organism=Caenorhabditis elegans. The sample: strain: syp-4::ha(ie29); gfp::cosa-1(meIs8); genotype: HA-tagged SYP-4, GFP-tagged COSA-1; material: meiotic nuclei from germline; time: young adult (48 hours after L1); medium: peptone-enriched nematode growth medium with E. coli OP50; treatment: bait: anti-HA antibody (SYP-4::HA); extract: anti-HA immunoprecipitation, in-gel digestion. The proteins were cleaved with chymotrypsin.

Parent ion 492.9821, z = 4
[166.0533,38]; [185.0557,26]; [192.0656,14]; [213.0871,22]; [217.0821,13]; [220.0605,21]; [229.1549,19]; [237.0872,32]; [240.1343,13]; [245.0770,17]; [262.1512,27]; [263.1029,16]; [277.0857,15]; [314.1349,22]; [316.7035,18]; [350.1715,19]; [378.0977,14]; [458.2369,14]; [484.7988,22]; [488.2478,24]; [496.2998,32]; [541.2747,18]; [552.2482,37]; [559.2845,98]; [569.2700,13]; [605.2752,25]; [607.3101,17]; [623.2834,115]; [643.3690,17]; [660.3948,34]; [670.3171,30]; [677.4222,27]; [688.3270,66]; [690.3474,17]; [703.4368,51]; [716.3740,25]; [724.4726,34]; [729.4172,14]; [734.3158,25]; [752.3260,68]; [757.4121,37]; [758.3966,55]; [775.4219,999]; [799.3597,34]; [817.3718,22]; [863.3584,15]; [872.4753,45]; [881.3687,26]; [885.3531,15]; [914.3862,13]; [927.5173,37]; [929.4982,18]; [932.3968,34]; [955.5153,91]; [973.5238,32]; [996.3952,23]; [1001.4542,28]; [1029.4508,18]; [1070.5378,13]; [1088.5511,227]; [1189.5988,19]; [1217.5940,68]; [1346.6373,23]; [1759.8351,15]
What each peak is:
- y1 +M[+15.9949], 166.05
- y4 +RTE, 552.25
- y5 +A, 623.28
- y6 +E, 752.33
- y7 +E, 881.37
- y8 +D, 996.40
- b5, 660.39
- b6 +D, 775.42
- b7 +P, 872.48
- b8 +T, 973.52
- b9 +D, 1088.55
- b10 +E, 1217.59
- b11 +E, 1346.64
- y2-H2O, 277.09
- y4-CH4SO, 488.25
- y5-CH4SO, 559.28
- y5-H2O, 605.28
- y6-CH4SO, 688.33
- y6-H2O, 734.32
- y7-CH4SO, 817.37
- y7-H2O, 863.36
- y8-CH4SO, 932.40
- b4-NH3, 496.30
- b5-NH3, 643.37
- b6-H2O, 757.41
- b6-NH3, 758.40
- b8-H2O, 955.52
- b9-H2O, 1070.54
- a10, 1189.60
- internal DP, 213.09
- internal TD, 217.08
- internal DE, 245.08
- internal FD, 263.10
- internal DPT, 314.13
- internal EART, 458.24
Putative IDs:
- RRSIFDPTDEEARTEM[+15.9949] (prob. 0.99)
Modified residues: oxidation on M16
Molecular formula: C80H129N25O31S
Monoisotopic mass: 1967.9007 Da
Intensity explained: 79%
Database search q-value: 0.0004
Protein: Hydroxyacid-oxoacid transhydrogenase, mitochondrial (hphd-1, Q9U2M4)
Protein positions: 292-307
Measured neutral mass: 1967.899 Da
Cleavage: one end was not made by the enzyme